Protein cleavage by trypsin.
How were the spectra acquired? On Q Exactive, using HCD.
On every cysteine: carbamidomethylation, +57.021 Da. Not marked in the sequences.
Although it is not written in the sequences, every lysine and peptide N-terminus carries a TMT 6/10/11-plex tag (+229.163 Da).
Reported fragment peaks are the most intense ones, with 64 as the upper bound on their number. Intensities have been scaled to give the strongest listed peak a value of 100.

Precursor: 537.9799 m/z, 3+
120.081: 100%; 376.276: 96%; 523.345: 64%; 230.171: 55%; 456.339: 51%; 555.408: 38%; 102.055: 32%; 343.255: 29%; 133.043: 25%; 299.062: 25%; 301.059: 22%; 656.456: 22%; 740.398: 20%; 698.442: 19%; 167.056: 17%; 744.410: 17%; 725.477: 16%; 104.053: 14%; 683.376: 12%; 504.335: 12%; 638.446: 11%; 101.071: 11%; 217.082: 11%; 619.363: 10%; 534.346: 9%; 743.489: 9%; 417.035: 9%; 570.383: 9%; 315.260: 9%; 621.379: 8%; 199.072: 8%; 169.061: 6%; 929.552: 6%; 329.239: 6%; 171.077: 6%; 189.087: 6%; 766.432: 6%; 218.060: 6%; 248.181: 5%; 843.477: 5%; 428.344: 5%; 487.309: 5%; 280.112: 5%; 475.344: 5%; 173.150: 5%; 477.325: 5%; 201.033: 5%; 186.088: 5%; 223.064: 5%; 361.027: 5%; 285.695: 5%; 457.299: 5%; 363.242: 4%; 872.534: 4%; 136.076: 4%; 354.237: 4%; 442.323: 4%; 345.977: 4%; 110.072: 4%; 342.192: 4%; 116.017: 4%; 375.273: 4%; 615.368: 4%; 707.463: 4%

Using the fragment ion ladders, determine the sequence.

The precursor m/z of 537.9799 at charge 3+ translates to a neutral mass of 1610.918 Da.

y ions read from the C-terminal end; the starting point is water plus a proton (19.018):
y1 376.276: +357.258 = K(+229.16)
y2 523.345: +147.069 = F
y3 683.376: +160.031 = C(+57.02)
y4 740.398: +57.022 = G
Last y -> MH+ (whole peptide): 871.53 = an unread stretch

b series, N-terminal residue first, counted from a proton (1.007):
b1 343.255: +342.248 = L/I with the terminal +229.16
b2 456.339: +113.084 = L/I
b3 555.408: +99.069 = V
b4 656.456: +101.048 = T
b5 743.489: +87.033 = S
b6 872.534: +129.045 = E
b7 929.552: +57.018 = G
Remaining mass between the last b ion and MH+ - H2O: 664.36 = an unread stretch

Result: LIVTSEGCFK, 1610.911 Da (calculated). These steps cannot tell L from I.

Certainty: 0.99
Annotated peaks: y1 (376.276) | y2 (523.345) | y3 (683.376) | y3^2 (342.192) | y4 (740.398) | b1 (343.255) | b2 (456.339) | b3 (555.408) | b4 (656.456) | b5 (743.489) | b6 (872.534) | b7 (929.552) | b4-H2O (638.446) | b5-H2O (725.477) | a1 (315.260) | a2 (428.344) | internal TS-H2O (171.077) | internal TS (189.087) | internal SE-H2O (199.072) | internal SE (217.082) | internal GC (218.060) | imm(E) (102.055) | imm(F) (120.081) | imm(C(cam)) (133.043) | whole tag (230.171)